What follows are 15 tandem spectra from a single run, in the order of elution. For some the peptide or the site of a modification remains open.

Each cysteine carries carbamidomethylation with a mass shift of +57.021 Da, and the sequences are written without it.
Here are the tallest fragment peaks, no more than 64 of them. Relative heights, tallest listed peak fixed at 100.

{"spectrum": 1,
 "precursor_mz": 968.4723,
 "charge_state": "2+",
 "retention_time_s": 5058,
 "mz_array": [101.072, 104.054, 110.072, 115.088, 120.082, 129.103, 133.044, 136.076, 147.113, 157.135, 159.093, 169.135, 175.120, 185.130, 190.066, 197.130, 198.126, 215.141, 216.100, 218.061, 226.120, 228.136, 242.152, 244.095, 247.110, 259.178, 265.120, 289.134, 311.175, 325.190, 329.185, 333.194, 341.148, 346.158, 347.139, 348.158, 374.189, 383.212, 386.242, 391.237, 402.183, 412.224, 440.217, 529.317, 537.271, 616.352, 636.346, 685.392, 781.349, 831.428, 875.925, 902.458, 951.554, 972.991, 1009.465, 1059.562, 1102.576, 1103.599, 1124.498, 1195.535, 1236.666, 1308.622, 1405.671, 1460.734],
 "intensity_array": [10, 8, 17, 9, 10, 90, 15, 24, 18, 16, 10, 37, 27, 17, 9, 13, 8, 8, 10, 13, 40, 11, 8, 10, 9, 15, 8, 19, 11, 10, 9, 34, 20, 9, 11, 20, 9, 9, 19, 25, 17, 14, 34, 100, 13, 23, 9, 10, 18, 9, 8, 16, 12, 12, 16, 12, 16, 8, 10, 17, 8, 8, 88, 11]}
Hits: {"AIGCKPIADIDNFTEDR with an M+1 precursor": 0.99}
Chemical formula: C82H131N23O29S | Order not fixed by the main ion series: A1-I2, I10-D11, N12-D16
Labelled peaks:
- 1405.671: y12
- 175.120: y1
- 781.349: y6
- 185.130: b2
- 1195.535: y10
- 402.183: b4
- 157.135: a2
- 1009.465: y8
- 133.044: imm. C(cam)
- 1124.498: y9
- 120.082: imm. F
- 346.158: int(GCK)
- 374.189: a4
- 875.925: y15^2+
- 242.152: b3
- 1308.622: y11

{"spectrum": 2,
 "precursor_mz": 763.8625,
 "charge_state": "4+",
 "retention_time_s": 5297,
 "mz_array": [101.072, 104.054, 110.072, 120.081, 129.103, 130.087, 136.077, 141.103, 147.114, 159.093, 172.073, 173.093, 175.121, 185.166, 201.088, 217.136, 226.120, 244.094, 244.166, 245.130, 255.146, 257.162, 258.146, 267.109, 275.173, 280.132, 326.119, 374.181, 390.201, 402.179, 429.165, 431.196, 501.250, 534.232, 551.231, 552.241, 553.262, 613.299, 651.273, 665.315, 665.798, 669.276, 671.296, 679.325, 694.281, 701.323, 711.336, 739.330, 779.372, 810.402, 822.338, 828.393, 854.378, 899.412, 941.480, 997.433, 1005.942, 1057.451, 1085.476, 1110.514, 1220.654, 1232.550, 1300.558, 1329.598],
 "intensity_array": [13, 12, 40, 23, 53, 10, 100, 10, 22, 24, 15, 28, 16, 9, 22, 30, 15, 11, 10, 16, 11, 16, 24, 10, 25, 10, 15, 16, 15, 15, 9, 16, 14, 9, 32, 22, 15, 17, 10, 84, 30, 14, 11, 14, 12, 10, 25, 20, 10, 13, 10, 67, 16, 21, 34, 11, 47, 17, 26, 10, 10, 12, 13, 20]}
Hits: {"EHDLGIYIVPSEDQHQSEYVSAYDQK with an M+2 precursor": 0.90}
Chemical formula: C134H196N34O48 | Order not fixed by the main ion series: E1-H2, D3-G5, I6-Y7, P10-Y19, S21-A22
Labelled peaks:
- 136.077: imm. Y
- 828.393: b7
- 129.103: y1-H2O
- 1005.942: y17^2+
- 110.072: imm. H
- 941.480: b8
- 1085.476: y9-NH3
- 275.173: y2
- 711.336: y6
- 258.146: y2-NH3
- 552.241: b5
- 147.114: y1
- 257.162: y2-H2O
- 553.262: y4
- 390.201: y3
- 810.402: y7
- 1300.558: y11-NH3
- 101.072: imm. Q
- 694.281: int(PSEDQH)
- 997.433: y17-NH3^2+
- 244.094: int(DQ)
- 130.087: y1-NH3
- 267.109: b2
- 429.165: int(PSED)
- 534.232: b5-H2O

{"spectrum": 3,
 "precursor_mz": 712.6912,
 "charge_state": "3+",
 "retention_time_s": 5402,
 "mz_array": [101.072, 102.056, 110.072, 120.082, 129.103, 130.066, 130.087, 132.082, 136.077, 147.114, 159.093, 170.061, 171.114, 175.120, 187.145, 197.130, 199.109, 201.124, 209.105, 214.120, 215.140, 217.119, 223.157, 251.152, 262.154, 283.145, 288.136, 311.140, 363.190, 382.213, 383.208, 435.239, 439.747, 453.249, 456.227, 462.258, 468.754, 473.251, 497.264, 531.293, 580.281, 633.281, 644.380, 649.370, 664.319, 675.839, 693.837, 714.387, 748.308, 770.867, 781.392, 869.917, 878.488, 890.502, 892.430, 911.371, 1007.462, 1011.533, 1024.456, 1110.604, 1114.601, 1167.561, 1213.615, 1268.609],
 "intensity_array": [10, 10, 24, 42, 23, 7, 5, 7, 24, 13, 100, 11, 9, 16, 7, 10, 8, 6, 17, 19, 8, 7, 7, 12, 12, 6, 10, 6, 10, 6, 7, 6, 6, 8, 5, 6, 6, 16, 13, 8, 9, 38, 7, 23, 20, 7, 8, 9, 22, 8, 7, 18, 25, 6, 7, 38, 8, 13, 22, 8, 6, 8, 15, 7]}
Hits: {"HLTTPVFGTGVIYDCPNSR with an M+2 precursor": 0.99}
Chemical formula: C94H144N26O29S | Order not fixed by the main ion series: H1-L2, P5-V6, F7-G10, P16-N17
Labelled peaks:
- 120.082: imm. F
- 633.281: y5
- 911.371: y7
- 110.072: imm. H
- 136.077: imm. Y
- 649.370: b6
- 1024.456: y8
- 748.308: y6
- 175.120: y1
- 473.251: y4
- 1011.533: b10
- 497.264: b10-H2O^2+
- 251.152: b2
- 262.154: y2
- 197.130: int(PV)
- 171.114: int(TP-CO)
- 1110.604: b11
- 453.249: b4
- 215.140: int(LT)
- 199.109: int(TP)
- 187.145: int(LT-CO)
- 223.157: a2
- 468.754: b9-H2O^2+
- 435.239: b4-H2O
- 456.227: y4-NH3

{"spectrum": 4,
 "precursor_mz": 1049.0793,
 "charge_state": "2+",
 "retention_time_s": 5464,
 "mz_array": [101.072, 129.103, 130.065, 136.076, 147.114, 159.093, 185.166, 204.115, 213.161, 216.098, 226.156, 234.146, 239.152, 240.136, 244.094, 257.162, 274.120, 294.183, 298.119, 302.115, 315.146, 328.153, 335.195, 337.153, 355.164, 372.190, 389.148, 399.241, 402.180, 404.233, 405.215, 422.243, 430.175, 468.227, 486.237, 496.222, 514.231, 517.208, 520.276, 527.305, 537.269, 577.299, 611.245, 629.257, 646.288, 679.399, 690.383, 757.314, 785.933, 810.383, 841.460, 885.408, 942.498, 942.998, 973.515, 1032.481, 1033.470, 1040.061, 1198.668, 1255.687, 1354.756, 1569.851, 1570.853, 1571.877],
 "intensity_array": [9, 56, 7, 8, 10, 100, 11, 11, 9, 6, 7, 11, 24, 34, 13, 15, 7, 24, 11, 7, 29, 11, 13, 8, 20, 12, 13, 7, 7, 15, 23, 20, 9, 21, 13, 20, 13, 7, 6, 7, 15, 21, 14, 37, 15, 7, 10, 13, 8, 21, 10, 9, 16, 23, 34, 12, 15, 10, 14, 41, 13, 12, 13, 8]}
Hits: {"LVWQSQVGPKPWLGGQTSK with an M+1 precursor": 0.99}
Chemical formula: C97H150N26O26 | Order not fixed by the main ion series: L1-V2, S5-Q6, P9-K10, P11-W12, G15-Q16
Labelled peaks:
- 159.093: imm. W
- 129.103: y1-H2O
- 1255.687: y12
- 973.515: y9
- 942.998: y17^2+ 13C
- 577.299: y6
- 942.498: y17^2+
- 1198.668: y11
- 1354.756: y13
- 335.195: y3
- 1570.853: y15 13C
- 372.190: int(SQVG)
- 1569.851: y15
- 234.146: y2
- 185.166: a2
- 841.460: b7
- 147.114: y1
- 1040.061: parent-NH3^2+
- 690.383: y7
- 213.161: b2
- 101.072: imm. Q
- 527.305: b4
- 679.399: int(PKPWLG)
- 402.180: int(WQS)
- 399.241: b3
- 520.276: y5

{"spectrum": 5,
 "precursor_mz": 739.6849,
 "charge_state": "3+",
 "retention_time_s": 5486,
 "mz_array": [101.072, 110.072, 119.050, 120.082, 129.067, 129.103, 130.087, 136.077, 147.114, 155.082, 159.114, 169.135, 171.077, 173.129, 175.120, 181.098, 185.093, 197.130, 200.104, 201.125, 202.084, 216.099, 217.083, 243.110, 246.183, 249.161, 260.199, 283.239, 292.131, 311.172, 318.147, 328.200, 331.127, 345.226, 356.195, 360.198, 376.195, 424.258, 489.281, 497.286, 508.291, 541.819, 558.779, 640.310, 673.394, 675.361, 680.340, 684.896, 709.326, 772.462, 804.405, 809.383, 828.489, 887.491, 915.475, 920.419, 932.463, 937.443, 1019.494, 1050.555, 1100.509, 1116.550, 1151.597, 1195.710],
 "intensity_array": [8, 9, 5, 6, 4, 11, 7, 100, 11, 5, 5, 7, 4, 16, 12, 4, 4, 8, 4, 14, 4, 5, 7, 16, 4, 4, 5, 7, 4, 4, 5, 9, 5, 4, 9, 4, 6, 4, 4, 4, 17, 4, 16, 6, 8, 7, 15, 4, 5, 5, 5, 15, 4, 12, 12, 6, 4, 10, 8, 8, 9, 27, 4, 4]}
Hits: {"AGNLISNEPGYYQEGDYGIR with an M+1 precursor": 0.99}
Chemical formula: C97H142N26O34 | Order not fixed by the main ion series: A1-G2, I5-E8, P9-Y11, G15-D16, G18-I19
Labelled peaks:
- 136.077: imm. Y
- 508.291: y4
- 243.110: b3
- 173.129: int(IS-CO)
- 809.383: y7
- 680.340: y6
- 201.125: int(IS)
- 175.120: y1
- 937.443: y8
- 356.195: b4
- 328.200: y3-NH3
- 1100.509: y9
- 101.072: a2
- 920.419: y8-NH3
- 331.127: int(SNE)
- 709.326: y12^2+
- 155.082: int(PG)
- 318.147: int(PGY)
- 345.226: y3
- 129.067: b2
- 292.131: int(YQ)
- 202.084: int(SN)

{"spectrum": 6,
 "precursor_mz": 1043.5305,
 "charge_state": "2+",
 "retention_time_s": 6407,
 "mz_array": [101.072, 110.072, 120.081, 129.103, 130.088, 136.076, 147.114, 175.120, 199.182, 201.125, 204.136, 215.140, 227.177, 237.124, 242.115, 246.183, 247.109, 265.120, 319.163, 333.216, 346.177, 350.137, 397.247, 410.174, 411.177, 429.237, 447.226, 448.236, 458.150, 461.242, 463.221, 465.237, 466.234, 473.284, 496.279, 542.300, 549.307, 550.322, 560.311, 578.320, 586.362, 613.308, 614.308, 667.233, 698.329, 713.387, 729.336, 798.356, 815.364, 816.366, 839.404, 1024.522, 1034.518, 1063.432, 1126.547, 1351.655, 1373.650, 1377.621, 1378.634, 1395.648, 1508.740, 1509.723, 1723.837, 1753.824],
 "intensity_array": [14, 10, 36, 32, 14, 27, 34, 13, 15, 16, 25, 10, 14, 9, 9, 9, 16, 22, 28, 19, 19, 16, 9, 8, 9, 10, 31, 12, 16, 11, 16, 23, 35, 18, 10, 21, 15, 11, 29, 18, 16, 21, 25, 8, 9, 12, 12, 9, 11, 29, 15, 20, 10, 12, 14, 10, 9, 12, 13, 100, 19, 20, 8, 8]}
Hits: {"YTVTLIPGDGAGQEITDSVK + a sodium ion in place of a proton (+21.982 Da) (site open)": 0.40}
Labelled peaks:
- 1395.648: y14
- 147.114: y1
- 129.103: y1-H2O
- 447.226: b4-H2O
- 560.311: b5-H2O
- 136.076: imm. Y
- 465.237: b4
- 265.120: b2
- 346.177: b3-H2O
- 333.216: y3
- 1508.740: y15
- 578.320: b5
- 201.125: int(TV)
- 247.109: b2-H2O
- 199.182: int(LI-CO)
- 130.088: y1-NH3
- 227.177: int(LI)
- 101.072: imm. Q
- 1378.634: y14-NH3
- 1377.621: y14-H2O
- 448.236: y4
- 215.140: int(TL)
- 1034.518: parent-H2O^2+
- 246.183: y2
- 237.124: a2
- 698.329: y14^2+
- 1753.824: b17

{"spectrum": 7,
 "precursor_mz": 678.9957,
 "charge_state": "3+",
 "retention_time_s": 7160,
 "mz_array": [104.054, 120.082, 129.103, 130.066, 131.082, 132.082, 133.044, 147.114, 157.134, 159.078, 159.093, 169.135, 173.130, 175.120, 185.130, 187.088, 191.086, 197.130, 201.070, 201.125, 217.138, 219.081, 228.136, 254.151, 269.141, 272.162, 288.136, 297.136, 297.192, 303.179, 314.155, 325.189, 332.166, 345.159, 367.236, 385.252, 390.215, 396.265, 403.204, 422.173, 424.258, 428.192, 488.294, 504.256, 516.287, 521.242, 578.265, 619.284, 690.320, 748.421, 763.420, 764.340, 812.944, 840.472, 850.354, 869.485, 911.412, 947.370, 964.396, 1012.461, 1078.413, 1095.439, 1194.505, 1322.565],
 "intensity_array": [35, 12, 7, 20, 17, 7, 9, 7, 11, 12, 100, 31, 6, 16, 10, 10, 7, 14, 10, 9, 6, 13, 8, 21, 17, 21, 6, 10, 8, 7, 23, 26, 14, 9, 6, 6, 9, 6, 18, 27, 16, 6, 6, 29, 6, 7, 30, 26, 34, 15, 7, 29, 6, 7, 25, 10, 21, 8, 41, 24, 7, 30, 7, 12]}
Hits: {"MSLALPVGAVMNCADNSGAR with an M+1 precursor": 0.99}
Chemical formula: C82H140N26O28S3 | Order not fixed by the main ion series: M1-S2, P6-V7, G8-A9, G18-A19
Labelled peaks:
- 964.396: y9
- 104.054: imm. M
- 690.320: y7
- 1095.439: y10
- 504.256: y5
- 619.284: y6
- 325.189: int(PVGA)
- 850.354: y8
- 314.155: b3-H2O
- 272.162: int(SLA)
- 254.151: int(PVG)
- 403.204: b4
- 424.258: int(PVGAV)
- 175.120: y1
- 332.166: b3
- 219.081: b2
- 1322.565: y13
- 201.070: b2-H2O
- 390.215: y4
- 133.044: imm. C(cam)
- 345.159: int(VMN)
- 947.370: y9-NH3
- 228.136: int(VGA)
- 1194.505: y11
- 303.179: y3
- 840.472: b9
- 191.086: a2
- 1078.413: y10-NH3
- 516.287: b5
- 488.294: a5
- 367.236: int(LPVG)

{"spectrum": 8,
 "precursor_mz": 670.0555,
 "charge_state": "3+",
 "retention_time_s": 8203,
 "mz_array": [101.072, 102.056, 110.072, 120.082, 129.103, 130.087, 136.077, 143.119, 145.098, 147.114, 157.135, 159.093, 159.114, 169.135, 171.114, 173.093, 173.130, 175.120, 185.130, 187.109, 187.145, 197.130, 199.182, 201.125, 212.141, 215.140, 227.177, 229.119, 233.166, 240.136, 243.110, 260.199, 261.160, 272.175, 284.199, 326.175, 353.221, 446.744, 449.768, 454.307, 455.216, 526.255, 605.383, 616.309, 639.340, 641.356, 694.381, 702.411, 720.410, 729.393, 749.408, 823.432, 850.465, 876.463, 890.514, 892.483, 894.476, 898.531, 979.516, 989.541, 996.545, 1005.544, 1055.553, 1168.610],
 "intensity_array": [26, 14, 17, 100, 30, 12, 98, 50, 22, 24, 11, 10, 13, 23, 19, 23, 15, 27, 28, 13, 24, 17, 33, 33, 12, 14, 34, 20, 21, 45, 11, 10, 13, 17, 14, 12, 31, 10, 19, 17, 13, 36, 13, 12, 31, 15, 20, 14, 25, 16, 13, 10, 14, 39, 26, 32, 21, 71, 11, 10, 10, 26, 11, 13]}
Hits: {"LLVEEGLNQLPVEEAIIK with an M+1 precursor": 0.90}
Chemical formula: C91H155N21O29 | Order not fixed by the main ion series: V3-G6, L7-Q9, P11-V12, E13-A15
Labelled peaks:
- 898.531: y8
- 227.177: b2
- 199.182: a2
- 129.103: y1-H2O
- 101.072: imm. Q
- 187.145: y3^2+
- 147.114: y1
- 449.768: y8^2+
- 641.356: b6
- 850.465: b8-H2O
- 102.056: imm. E
- 702.411: y6
- 130.087: y1-NH3
- 979.516: b9-NH3
- 996.545: b9
- 260.199: y2

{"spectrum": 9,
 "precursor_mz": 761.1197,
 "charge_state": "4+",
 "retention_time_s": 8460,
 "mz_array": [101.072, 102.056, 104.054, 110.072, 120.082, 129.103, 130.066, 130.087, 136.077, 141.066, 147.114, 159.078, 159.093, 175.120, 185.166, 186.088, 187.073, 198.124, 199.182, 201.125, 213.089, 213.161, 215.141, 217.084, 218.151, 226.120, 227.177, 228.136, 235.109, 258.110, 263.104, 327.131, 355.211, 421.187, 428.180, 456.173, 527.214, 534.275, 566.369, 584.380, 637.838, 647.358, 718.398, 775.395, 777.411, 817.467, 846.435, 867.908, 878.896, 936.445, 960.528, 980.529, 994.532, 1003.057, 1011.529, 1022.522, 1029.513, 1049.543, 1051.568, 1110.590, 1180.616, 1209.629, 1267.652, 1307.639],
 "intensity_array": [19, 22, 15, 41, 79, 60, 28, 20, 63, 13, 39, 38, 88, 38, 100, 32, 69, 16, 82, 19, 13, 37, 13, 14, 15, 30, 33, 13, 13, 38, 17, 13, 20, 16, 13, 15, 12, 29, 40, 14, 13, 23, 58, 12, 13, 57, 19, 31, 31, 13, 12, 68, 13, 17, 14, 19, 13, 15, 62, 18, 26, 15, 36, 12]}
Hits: {"VILDTGSSNLWVPSQDCTSLACFLHAK, carrying a sodium ion in place of a proton (+21.982 Da) at an undetermined site": 0.40}
Labelled peaks:
- 185.166: a2
- 159.093: imm. W
- 120.082: imm. F
- 129.103: y1-H2O
- 110.072: imm. H
- 147.114: y1
- 213.161: b2
- 867.908: y15^2+
- 355.211: y3
- 130.087: y1-NH3
- 101.072: imm. Q
- 201.125: y2-NH3
- 1022.522: b10
- 846.435: y7
- 218.151: y2
- 428.180: int(PSQD)
- 1307.639: y11
- 775.395: y6

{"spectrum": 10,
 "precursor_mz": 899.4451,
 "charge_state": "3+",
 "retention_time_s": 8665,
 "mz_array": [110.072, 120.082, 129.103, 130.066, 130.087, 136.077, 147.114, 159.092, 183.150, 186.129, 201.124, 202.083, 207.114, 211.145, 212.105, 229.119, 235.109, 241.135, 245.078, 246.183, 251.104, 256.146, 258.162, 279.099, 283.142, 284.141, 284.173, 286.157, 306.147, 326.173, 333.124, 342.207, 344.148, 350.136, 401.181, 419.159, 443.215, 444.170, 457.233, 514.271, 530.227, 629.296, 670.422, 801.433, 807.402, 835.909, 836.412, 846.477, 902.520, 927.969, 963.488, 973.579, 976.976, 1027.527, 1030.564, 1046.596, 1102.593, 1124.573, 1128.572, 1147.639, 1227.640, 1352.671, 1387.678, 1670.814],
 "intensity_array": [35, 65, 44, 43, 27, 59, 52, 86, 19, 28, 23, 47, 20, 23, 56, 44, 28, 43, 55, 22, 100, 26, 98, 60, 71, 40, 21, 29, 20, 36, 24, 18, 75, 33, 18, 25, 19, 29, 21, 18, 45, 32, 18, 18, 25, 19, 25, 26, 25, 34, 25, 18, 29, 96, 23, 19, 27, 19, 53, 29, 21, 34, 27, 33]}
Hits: {"WVDEVIPNAPWCVTPEFLQEHK with an M+2 precursor": 0.99}
Chemical formula: C125H180N30O35S | Order not fixed by the main ion series: W1-V2, P7-A9, P10-W11, P15-E16, F17-Q19
Labelled peaks:
- 258.162: a2
- 1027.527: y8
- 159.092: imm. W
- 344.148: int(VDE)
- 283.142: int(PNA)
- 120.082: imm. F
- 1128.572: y9
- 147.114: y1
- 530.227: b4
- 129.103: y1-H2O
- 110.072: imm. H
- 1670.814: y13
- 629.296: b5
- 286.157: b2
- 976.976: y16^2+
- 444.170: int(PWC)
- 1387.678: y11
- 130.087: y1-NH3
- 836.412: y13^2+ 13C
- 284.173: y2
- 1227.640: y10
- 457.233: y7-NH3^2+
- 207.114: y3^2+
- 835.909: y13^2+
- 443.215: int(VDEV)
- 342.207: int(EVI)
- 801.433: y6
- 514.271: y8^2+
- 401.181: b3

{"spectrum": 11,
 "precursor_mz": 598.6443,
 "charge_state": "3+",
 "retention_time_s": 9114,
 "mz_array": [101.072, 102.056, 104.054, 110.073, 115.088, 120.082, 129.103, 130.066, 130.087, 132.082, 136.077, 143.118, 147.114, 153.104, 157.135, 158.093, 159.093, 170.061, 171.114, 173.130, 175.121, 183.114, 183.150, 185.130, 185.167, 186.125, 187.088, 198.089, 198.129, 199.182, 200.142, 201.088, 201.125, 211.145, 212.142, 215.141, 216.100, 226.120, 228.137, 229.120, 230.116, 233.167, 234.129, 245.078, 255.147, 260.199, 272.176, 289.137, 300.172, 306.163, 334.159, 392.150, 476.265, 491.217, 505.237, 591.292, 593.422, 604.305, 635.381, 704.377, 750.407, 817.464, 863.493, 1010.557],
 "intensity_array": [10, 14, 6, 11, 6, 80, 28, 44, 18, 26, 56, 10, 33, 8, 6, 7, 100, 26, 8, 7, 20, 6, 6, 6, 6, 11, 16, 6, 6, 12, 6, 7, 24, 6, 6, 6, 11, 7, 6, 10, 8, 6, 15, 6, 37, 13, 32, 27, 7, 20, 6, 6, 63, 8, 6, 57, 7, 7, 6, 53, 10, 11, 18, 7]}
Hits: {"WLTQSSSWLLDGFPR with an M+1 precursor": 0.99}
Chemical formula: C84H121N21O23 | Order not fixed by the main ion series: W1-L2, T3-W8, G12-F13
Labelled peaks:
- 159.093: imm. W
- 120.082: imm. F
- 476.265: y4
- 591.292: y5
- 704.377: y6
- 255.147: y2-NH3
- 272.176: y2
- 201.125: int(LD-CO)
- 175.121: y1
- 216.100: int(QS)
- 817.464: y7
- 101.072: imm. Q
- 229.120: int(LD)
- 230.116: int(TQ)
- 300.172: b2
- 158.093: y1-NH3
- 198.089: int(QS-H2O)
- 215.141: int(LT)

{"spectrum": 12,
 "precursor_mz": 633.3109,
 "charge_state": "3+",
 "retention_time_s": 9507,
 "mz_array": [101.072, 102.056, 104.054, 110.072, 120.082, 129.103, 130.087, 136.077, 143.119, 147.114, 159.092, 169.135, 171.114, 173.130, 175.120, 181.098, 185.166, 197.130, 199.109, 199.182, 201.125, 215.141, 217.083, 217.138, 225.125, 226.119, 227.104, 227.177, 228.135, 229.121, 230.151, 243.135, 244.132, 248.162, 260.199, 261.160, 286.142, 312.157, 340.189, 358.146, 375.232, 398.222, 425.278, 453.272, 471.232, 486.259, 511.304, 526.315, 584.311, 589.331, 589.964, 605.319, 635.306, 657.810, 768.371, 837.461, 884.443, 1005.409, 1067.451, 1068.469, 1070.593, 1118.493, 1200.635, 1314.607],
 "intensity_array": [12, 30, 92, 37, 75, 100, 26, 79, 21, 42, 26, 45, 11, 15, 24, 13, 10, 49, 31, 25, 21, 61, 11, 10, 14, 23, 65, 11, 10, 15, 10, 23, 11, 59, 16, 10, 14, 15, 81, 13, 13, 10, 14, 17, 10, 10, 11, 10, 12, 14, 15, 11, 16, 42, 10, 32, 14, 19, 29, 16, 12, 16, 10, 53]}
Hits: {"MPELIPVLSESMWDTK plus a sodium ion in place of a proton (+21.982 Da), site not determined": 0.40}
Labelled peaks:
- 129.103: y1-H2O
- 104.054: imm. M
- 340.189: int(PEL)
- 248.162: y2
- 1314.607: y11
- 147.114: y1
- 657.810: y11^2+
- 102.056: imm. E
- 130.087: y1-NH3
- 159.092: imm. W
- 1005.409: y8
- 453.272: int(PELI)
- 635.306: int(PVLSE(na)S)
- 1118.493: y9
- 358.146: b3
- 584.311: b5
- 471.232: b4
- 230.151: y2-H2O

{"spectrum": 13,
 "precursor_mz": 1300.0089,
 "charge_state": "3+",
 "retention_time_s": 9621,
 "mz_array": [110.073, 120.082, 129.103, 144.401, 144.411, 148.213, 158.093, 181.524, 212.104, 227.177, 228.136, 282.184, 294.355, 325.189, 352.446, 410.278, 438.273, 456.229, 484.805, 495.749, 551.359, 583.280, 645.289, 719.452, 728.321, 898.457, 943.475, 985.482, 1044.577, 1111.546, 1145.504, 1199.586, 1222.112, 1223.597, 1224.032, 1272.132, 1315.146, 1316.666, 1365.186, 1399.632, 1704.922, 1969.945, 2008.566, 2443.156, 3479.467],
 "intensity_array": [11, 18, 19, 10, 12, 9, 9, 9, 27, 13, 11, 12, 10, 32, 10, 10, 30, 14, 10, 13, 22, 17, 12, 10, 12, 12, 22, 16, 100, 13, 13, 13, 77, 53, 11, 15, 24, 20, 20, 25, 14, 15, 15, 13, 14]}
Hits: {"LSTTDTPNLLIVSVPGAFTPTCTESHLPPYLENLAK with an M+1 precursor": 0.60}
Labelled peaks:
- 1044.577: y9
- 1222.112: y22^2+
- 1315.146: y24^2+
- 943.475: b9
- 129.103: y1-H2O
- 120.082: imm. F
- 985.482: y17^2+
- 1969.945: y17
- 2443.156: y22
- 110.073: imm. H

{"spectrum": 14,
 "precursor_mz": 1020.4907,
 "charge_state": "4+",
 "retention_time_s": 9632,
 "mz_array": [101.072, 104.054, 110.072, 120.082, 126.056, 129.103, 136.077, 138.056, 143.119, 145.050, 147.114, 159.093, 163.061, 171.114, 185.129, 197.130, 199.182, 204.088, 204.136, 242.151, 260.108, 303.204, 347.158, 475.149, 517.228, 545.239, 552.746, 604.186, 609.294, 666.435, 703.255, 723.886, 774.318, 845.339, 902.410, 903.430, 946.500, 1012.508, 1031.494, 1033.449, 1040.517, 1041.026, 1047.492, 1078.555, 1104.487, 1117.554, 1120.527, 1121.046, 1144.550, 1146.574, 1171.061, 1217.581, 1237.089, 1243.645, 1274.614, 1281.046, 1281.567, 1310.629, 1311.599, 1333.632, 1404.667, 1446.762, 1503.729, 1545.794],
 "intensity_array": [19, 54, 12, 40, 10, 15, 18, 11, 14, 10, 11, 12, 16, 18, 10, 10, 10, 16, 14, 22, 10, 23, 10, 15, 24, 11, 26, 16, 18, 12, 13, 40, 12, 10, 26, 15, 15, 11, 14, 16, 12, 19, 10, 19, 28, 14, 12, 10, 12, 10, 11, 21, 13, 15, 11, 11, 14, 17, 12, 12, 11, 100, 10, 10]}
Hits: {"VAMQDASAQMALLQFMTCGMSSTAVPASIHCDHLIVGK with an M+2 precursor": 0.85}
Chemical formula: C172H282N48O54S6 | Order not fixed by the main ion series: V1-A2, M3-D5, A6-Q9, L13-M16, G19-M20, S21-V25, P26-I29, H30-D32, H33-I35
Labelled peaks:
- 1446.762: y13
- 104.054: imm. M
- 723.886: y13^2+
- 120.082: imm. F
- 1104.487: b11
- 902.410: b9
- 303.204: y3
- 242.151: int(LQ)
- 1217.581: b12
- 101.072: imm. Q
- 1078.555: y9
- 1041.026: y20^2+ 13C
- 171.114: b2
- 1033.449: b10
- 129.103: y1-H2O
- 946.500: y18^2+
- 143.119: a2
- 204.136: y2
- 666.435: y6
- 1120.527: y21^2+
- 1040.517: y20^2+
- 110.072: imm. H
- 1171.061: y22^2+
- 147.114: y1
- 545.239: b5
- 197.130: int(VP)
- 260.108: int(MQ)
- 185.129: int(AL)
- 347.158: int(SSTA)

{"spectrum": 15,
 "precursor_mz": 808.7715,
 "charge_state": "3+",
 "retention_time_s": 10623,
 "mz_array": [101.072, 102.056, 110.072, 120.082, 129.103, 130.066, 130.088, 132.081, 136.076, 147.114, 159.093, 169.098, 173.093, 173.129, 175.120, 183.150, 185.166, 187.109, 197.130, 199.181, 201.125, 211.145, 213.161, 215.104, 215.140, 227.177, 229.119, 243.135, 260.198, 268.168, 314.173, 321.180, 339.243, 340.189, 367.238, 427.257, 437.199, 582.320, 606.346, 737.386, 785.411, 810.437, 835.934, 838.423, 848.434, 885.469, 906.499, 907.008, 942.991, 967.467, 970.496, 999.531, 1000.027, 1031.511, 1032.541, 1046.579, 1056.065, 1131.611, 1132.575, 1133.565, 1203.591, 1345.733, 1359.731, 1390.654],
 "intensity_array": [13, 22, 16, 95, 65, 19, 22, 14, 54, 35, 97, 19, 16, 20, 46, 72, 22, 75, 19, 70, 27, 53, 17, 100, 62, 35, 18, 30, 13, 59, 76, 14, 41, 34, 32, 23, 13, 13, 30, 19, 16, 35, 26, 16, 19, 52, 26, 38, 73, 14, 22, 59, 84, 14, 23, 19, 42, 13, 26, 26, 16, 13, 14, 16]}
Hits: {"DVVLLDVTPLSLGIETMGGVFAR with a sodium ion in place of a proton (+21.982 Da) (unlocalised)": 0.90}
Labelled peaks:
- 215.104: b2
- 120.082: imm. F
- 1000.027: y19^2+ 13C
- 314.173: b3
- 187.109: a2
- 942.991: y18^2+
- 999.531: y19^2+
- 885.469: y17^2+
- 175.120: y1
- 1056.065: y20^2+
- 606.346: y6
- 835.934: y16^2+
- 427.257: b4
- 737.386: y7
- 838.423: y8
- 785.411: y15^2+

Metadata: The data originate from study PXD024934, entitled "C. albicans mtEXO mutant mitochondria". Source species: Candida albicans. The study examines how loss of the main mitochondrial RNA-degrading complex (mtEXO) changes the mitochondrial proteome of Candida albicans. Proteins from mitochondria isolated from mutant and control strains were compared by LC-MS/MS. Sample conditions: material: isolated mitochondria; extract: FASP trypsin digest. Peptides were produced with trypsin as the protease. Setup: LTQ Orbitrap Elite, HCD.